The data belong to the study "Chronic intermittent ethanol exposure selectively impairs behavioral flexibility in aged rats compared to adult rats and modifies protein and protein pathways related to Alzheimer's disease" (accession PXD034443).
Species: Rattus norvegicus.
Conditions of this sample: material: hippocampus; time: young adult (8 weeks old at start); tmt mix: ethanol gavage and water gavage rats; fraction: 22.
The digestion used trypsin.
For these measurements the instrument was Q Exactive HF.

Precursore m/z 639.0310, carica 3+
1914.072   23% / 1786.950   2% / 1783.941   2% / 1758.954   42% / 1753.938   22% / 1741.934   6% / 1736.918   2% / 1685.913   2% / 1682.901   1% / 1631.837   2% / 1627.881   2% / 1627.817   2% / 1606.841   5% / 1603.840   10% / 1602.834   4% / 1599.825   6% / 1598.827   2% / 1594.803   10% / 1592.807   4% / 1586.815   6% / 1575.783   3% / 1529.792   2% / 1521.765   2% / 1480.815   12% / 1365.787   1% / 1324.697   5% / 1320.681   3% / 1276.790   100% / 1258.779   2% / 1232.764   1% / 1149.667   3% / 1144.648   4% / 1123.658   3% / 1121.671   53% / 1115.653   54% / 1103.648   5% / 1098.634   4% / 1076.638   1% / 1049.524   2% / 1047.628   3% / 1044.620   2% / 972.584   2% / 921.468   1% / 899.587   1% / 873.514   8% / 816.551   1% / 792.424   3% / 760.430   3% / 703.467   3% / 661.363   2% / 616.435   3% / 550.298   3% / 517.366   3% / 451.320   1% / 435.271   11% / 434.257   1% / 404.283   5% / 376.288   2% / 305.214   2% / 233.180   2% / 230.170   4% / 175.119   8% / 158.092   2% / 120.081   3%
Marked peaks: 175.119 y1, 435.271 y3, 550.298 y4, 792.424 y6, 921.468 y7, 1049.524 y8, 434.257 b1, 1123.658 b4, 1365.787 b6, 1480.815 b7, 1627.881 b8, 158.092 y1-NH3, 120.081 immonium F, 305.214 intact tag
Best match: [+304.2071]-EK[+304.2071]QELEDFLR (strong)
Calculated monoisotopic mass: 1914.0708 Da
Mass error: +0.2 ppm
Explained intensity: 12%
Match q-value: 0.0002
Precursor neutral mass: 1914.071 Da
Residues whose order the peaks leave open: L5-E6